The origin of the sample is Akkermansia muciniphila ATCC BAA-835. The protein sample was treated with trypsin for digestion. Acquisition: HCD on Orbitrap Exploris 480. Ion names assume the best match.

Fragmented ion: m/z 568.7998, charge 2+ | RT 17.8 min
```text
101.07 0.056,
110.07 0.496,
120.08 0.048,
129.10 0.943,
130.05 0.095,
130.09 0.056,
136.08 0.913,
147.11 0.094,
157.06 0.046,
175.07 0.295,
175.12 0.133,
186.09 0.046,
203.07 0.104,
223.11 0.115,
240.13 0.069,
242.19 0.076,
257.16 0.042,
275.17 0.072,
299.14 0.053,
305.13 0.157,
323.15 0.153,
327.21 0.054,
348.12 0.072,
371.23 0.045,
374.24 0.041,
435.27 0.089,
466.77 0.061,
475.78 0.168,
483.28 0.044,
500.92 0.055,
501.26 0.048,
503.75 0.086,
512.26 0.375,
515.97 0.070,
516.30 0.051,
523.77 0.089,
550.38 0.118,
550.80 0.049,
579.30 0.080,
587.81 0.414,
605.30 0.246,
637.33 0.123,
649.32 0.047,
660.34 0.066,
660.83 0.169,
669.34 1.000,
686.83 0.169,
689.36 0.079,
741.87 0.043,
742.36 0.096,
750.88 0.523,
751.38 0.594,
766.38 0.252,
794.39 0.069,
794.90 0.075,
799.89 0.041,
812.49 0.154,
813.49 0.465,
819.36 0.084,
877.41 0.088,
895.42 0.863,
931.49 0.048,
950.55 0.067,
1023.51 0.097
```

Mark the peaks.
y1 +R = 175.12, y3 +FL = 435.27, y5 +SD = 637.33, y6 +E = 766.38, y7 +E = 895.42, y8 +K = 1023.51, y8^2+ = 512.26, b2 +IK = 242.19, b3 +E = 371.23, y7-18 = 877.41, y8-17^2+ = 503.75, F immonium = 120.08

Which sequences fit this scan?
IKEESDFLR
How sure: near certain

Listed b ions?
b2 and b3.

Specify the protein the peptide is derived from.
Sulfite reductase (NADPH) (Amuc_1294, B2URN3), residues 12 to 20.

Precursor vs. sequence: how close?
The theoretical value, m/z 568.8009, yields a relative error of -2.0 ppm.